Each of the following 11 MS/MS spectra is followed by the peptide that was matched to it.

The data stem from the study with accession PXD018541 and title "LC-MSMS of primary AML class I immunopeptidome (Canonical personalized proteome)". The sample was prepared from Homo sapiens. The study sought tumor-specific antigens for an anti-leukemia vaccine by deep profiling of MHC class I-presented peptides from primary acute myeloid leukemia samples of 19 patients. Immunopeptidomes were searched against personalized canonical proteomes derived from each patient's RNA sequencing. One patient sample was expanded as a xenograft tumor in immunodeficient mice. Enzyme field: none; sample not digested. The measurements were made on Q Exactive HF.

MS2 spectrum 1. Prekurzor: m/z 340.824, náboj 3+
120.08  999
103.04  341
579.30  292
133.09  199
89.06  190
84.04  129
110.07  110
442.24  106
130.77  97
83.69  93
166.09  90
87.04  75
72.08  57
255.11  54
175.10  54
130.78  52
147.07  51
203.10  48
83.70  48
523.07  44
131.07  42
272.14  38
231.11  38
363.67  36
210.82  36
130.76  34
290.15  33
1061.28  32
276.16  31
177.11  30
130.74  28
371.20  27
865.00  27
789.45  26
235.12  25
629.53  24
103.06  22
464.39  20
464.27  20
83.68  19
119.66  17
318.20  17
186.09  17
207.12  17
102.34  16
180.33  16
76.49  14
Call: DRVAHM(+15.99)EF
Confidence in the match: 99%
Formula: C43H65N13O14S | Calculated monoisotopic mass: 1019.4495 Da | Protein: Spectrin beta chain, non-erythrocytic 1 (SPTBN1, Q01082)
Interpreted peaks: 166.09 is y1, 272.14 is b2, 371.20 is b3, 442.24 is b4, 579.30 is b5, 290.15 is b5^2+, 363.67 is b6^2+, 255.11 is b2-NH3, 464.27 is int. RVAH, 72.08 is imm. V, 84.04 is imm. E-H2O, 110.07 is imm. H, 120.08 is imm. F

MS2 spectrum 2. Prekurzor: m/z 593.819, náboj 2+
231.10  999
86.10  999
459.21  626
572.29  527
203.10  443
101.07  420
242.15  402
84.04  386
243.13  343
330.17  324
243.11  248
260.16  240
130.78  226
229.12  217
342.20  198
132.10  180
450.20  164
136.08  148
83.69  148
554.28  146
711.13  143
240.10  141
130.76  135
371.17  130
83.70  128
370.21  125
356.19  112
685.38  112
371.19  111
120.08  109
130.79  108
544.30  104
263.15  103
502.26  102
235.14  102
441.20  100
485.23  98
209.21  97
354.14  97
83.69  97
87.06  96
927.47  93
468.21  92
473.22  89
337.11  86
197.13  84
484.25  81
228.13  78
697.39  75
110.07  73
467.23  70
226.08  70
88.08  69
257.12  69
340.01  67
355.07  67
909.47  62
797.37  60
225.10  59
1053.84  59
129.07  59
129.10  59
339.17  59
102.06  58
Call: TEVEIINQQL
Confidence in the match: 99%
Formula: C51H87N13O19 | Calculated monoisotopic mass: 1185.6241 Da | Protein: Microtubule-actin cross-linking factor 1, isoforms 1/2/3/4/5 (MACF1, Q9UPN3)
Interpreted peaks: 132.10 is y1, 260.16 is y2, 502.26 is y4, 231.10 is b2, 330.17 is b3, 459.21 is b4, 572.29 is b5, 685.38 is b6, 927.47 is b8, 242.15 is y2-H2O, 243.13 is y2-NH3, 370.21 is y3-H2O, 371.19 is y3-NH3, 484.25 is y4-H2O, 485.23 is y4-NH3, 441.20 is b4-H2O, 554.28 is b5-H2O, 909.47 is b8-H2O, 203.10 is a2, 544.30 is a5, 228.13 is int. IN, 229.12 is int. EV, 243.11 is int. NQ, 257.12 is int. QQ, 342.20 is int. VEI, 356.19 is int. INQ, 371.17 is int. NQQ, 84.04 is imm. E-H2O, 86.10 is imm. L/I, 87.06 is imm. N, 101.07 is imm. Q, 102.06 is imm. E

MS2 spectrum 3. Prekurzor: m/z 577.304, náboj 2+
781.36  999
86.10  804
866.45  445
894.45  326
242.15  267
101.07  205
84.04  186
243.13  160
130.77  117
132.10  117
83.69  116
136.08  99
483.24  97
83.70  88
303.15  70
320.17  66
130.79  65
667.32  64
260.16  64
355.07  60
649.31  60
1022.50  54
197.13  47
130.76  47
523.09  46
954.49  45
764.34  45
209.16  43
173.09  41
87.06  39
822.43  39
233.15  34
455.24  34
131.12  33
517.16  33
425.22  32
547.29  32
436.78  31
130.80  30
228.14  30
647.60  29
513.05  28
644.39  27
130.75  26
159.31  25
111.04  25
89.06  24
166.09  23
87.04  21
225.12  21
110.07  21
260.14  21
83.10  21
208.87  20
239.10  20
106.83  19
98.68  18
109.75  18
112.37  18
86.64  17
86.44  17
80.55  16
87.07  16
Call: YRYPSNLQL
Confidence in the match: 99%
Formula: C53H80N14O15 | Calculated monoisotopic mass: 1152.5928 Da | Protein: Telomerase protein component 1 (TEP1, Q99973)
Interpreted peaks: 132.10 is y1, 260.16 is y2, 320.17 is b2, 483.24 is b3, 667.32 is b5, 781.36 is b6, 894.45 is b7, 1022.50 is b8, 242.15 is y2-H2O, 243.13 is y2-NH3, 303.15 is b2-NH3, 649.31 is b5-H2O, 764.34 is b6-NH3, 455.24 is a3, 866.45 is a7, 228.14 is int. NL, 84.04 is imm. Q-NH3, 86.10 is imm. L/I, 87.06 is imm. N, 101.07 is imm. Q, 136.08 is imm. Y

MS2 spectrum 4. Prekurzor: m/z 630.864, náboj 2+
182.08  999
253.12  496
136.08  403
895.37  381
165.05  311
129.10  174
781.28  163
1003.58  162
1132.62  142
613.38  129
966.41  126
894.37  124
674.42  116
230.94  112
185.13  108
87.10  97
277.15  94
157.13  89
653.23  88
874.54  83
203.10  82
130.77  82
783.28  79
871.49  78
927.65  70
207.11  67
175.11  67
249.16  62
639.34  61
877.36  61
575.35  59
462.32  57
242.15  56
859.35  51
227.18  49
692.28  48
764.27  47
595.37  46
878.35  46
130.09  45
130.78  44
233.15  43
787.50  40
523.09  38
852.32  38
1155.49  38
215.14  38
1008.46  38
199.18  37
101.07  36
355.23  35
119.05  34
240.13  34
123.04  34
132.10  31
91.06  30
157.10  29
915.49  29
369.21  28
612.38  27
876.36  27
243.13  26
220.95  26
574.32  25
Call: KEESIVSSLRL
Confidence in the match: 90%
Formula: C54H97N15O19 | Calculated monoisotopic mass: 1259.7085 Da | Protein: ADP-ribosylation factor GTPase-activating protein 3 (ARFGAP3, Q9NP61)
Interpreted peaks: 132.10 is y1, 575.35 is y5, 674.42 is y6, 787.50 is y7, 874.54 is y8, 1003.58 is y9, 1132.62 is y10, 240.13 is b2-H2O

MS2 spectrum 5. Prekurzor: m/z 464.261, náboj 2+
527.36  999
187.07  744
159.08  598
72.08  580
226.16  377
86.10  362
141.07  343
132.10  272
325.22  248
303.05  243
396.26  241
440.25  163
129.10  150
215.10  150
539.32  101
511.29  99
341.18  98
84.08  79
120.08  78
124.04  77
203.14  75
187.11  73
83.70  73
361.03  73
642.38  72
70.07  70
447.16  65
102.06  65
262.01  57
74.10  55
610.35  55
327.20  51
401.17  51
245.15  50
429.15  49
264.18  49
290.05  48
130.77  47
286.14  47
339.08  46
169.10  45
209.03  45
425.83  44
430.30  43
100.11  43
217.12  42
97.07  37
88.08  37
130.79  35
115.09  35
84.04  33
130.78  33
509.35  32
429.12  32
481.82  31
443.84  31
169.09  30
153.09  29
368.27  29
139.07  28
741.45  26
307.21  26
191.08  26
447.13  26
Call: GEVDPKVAL
Confidence in the match: 99%
Formula: C41H70N10O14 | Calculated monoisotopic mass: 926.5073 Da | Protein: NADH dehydrogenase [ubiquinone] 1 beta subcomplex subunit 7 (NDUFB7, P17568)
Interpreted peaks: 132.10 is y1, 203.14 is y2, 430.30 is y4, 527.36 is y5, 264.18 is y5^2+, 642.38 is y6, 741.45 is y7, 187.07 is b2, 286.14 is b3, 401.17 is b4, 159.08 is a2, 187.11 is int. VD-CO, 215.10 is int. VD, 226.16 is int. PK, 325.22 is int. PKV, 341.18 is int. DPK, 396.26 is int. PKVA, 440.25 is int. VDPK, 70.07 is imm. P, 72.08 is imm. V, 84.04 is imm. E-H2O, 84.08 is imm. K-NH3, 86.10 is imm. L/I, 102.06 is imm. E

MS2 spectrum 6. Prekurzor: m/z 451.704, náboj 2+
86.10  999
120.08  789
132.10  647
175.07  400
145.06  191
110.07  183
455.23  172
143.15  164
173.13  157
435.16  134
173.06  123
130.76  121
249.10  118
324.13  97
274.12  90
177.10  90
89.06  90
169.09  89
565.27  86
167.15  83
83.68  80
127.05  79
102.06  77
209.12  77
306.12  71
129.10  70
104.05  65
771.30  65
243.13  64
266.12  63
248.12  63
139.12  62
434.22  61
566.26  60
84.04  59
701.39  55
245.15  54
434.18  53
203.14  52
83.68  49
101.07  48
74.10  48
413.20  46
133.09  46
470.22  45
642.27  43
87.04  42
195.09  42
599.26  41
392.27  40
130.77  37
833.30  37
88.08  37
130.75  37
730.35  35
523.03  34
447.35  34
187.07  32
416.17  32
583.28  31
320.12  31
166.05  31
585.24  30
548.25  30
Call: DGFQHGEL
Confidence in the match: 99%
Formula: C39H55N11O14 | Calculated monoisotopic mass: 901.3930 Da | Protein: 3-beta-hydroxysteroid-Delta(8),Delta(7)-isomerase (EBP, Q15125)
Interpreted peaks: 132.10 is y1, 455.23 is y4, 583.28 is y5, 730.35 is y6, 173.06 is b2, 320.12 is b3, 585.24 is b5, 642.27 is b6, 771.30 is b7, 243.13 is y2-H2O, 565.27 is y5-H2O, 566.26 is y5-NH3, 145.06 is a2, 187.07 is int. GE, 195.09 is int. HG, 266.12 is int. QH, 306.12 is int. HGE-H2O, 324.13 is int. HGE, 413.20 is int. FQH, 470.22 is int. GFQH, 84.04 is imm. E-H2O, 86.10 is imm. L/I, 101.07 is imm. Q, 102.06 is imm. E, 110.07 is imm. H, 120.08 is imm. F

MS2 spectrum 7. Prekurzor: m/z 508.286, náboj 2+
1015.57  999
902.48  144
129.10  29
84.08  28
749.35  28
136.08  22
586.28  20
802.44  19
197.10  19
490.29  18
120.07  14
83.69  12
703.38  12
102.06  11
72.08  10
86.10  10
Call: GRVAERSQL
Confidence in the match: 90%
Formula: C41H74N16O14 | Calculated monoisotopic mass: 1014.5570 Da | Protein: Transmembrane protein 41B (TMEM41B, Q5BJD5)
Interpreted peaks: 703.38 is y6, 802.44 is y7, 197.10 is b2-NH3, 72.08 is imm. V, 86.10 is imm. L/I, 102.06 is imm. E

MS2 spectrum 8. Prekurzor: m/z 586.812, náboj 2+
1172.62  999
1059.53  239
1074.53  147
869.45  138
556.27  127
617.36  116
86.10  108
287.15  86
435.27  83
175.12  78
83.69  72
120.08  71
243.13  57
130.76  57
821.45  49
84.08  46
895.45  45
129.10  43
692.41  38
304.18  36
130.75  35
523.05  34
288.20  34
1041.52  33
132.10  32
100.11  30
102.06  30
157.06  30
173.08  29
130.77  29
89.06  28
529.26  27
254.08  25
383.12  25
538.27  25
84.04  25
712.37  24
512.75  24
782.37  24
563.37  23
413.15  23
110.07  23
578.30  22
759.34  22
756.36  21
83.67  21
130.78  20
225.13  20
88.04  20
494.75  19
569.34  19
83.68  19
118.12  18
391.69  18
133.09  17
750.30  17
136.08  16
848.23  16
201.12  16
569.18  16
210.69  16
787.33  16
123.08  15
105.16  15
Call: FRHDRSLEL
Confidence in the match: 98%
Formula: C51H81N17O15 | Calculated monoisotopic mass: 1171.6098 Da
Interpreted peaks: 132.10 is y1, 617.36 is y5, 869.45 is y7, 304.18 is b2, 556.27 is b4, 712.37 is b5, 1041.52 is b8, 243.13 is y2-H2O, 287.15 is b2-NH3, 782.37 is b6-NH3, 391.69 is b6-NH3^2+, 895.45 is b7-NH3, 512.75 is b8-NH3^2+, 578.30 is precursor-NH3^2+, 1172.62 is precursor, 84.04 is imm. E-H2O, 86.10 is imm. L/I, 88.04 is imm. D, 102.06 is imm. E, 110.07 is imm. H, 120.08 is imm. F

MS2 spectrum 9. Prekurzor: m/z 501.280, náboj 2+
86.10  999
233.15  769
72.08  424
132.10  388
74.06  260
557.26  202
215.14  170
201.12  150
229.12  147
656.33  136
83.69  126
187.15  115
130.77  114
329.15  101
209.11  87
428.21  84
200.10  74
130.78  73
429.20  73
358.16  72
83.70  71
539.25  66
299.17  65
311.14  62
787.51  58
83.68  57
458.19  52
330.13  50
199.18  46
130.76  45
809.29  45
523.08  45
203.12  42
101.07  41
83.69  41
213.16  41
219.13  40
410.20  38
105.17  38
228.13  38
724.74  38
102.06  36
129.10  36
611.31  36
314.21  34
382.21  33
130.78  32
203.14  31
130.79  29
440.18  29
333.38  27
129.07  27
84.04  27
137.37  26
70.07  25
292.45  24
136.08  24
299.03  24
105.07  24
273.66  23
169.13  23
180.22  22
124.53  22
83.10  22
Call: VEEAQVITL
Confidence in the match: 99%
Formula: C44H76N10O16 | Calculated monoisotopic mass: 1000.5441 Da | Protein: GA-binding protein alpha chain (GABPA, Q06546)
Interpreted peaks: 132.10 is y1, 233.15 is y2, 229.12 is b2, 358.16 is b3, 429.20 is b4, 557.26 is b5, 656.33 is b6, 215.14 is y2-H2O, 539.25 is b5-H2O, 201.12 is a2, 200.10 is int. AQ, 213.16 is int. VI, 228.13 is int. QV, 299.17 is int. AQV, 311.14 is int. EAQ-H2O, 314.21 is int. VIT, 329.15 is int. EAQ, 330.13 is int. EEA, 428.21 is int. EAQV, 458.19 is int. EEAQ, 72.08 is imm. V, 74.06 is imm. T, 84.04 is imm. E-H2O, 86.10 is imm. L/I, 101.07 is imm. Q, 102.06 is imm. E

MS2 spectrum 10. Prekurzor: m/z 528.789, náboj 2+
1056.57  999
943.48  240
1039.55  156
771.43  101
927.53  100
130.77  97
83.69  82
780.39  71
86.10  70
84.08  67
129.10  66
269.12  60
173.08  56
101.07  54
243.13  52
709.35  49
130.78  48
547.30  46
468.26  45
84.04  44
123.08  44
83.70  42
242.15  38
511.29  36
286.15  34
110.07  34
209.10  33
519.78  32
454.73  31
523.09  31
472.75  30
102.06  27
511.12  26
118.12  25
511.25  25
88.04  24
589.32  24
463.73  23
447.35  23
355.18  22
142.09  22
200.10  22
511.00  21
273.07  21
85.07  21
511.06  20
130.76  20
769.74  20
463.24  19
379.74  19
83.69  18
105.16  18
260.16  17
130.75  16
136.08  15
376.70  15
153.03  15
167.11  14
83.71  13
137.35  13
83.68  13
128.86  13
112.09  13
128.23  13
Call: ERFRHAQL
Confidence in the match: 99%
Formula: C46H73N17O12 | Calculated monoisotopic mass: 1055.5625 Da | Protein: N-acylglucosamine 2-epimerase (RENBP, P51606)
Interpreted peaks: 260.16 is y2, 468.26 is y4, 771.43 is y6, 927.53 is y7, 286.15 is b2, 589.32 is b4, 463.24 is b7^2+, 242.15 is y2-H2O, 243.13 is y2-NH3, 269.12 is b2-NH3, 709.35 is b5-NH3, 355.18 is b5-NH3^2+, 780.39 is b6-NH3, 454.73 is b7-NH3^2+, 102.06 is a1, 519.78 is precursor-H2O^2+, 1056.57 is precursor, 84.04 is imm. E-H2O, 86.10 is imm. L/I, 101.07 is imm. Q, 110.07 is imm. H, 112.09 is imm. R-NH3

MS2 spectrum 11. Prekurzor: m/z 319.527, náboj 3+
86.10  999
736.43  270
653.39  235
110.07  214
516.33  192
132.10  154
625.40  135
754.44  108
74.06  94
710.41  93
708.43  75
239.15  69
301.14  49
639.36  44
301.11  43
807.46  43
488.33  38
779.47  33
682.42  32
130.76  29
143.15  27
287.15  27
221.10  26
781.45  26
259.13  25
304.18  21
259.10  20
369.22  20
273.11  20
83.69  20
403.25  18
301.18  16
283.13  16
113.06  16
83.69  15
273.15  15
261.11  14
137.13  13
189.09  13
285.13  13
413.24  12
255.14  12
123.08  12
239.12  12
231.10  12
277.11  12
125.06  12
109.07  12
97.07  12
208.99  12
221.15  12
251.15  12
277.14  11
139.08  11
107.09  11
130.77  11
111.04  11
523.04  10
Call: FRVLHTAL
Confidence in the match: 90%
Runners-up: FRLHVTAL, 10%
Formula: C45H73N13O10 | Calculated monoisotopic mass: 955.5603 Da | Protein: Ubiquitin-like protein 7 (UBL7, Q96S82)
Interpreted peaks, taking the likeliest candidate: 132.10 is y1, 304.18 is b2, 403.25 is b3, 516.33 is b4, 653.39 is b5, 754.44 is b6, 413.24 is b7^2+, 287.15 is b2-NH3, 736.43 is b6-H2O, 807.46 is b7-H2O, 488.33 is a4, 625.40 is a5, 221.10 is int. HT-H2O, 239.12 is int. HT, 251.15 is int. LH, 74.06 is imm. T, 86.10 is imm. L/I, 110.07 is imm. H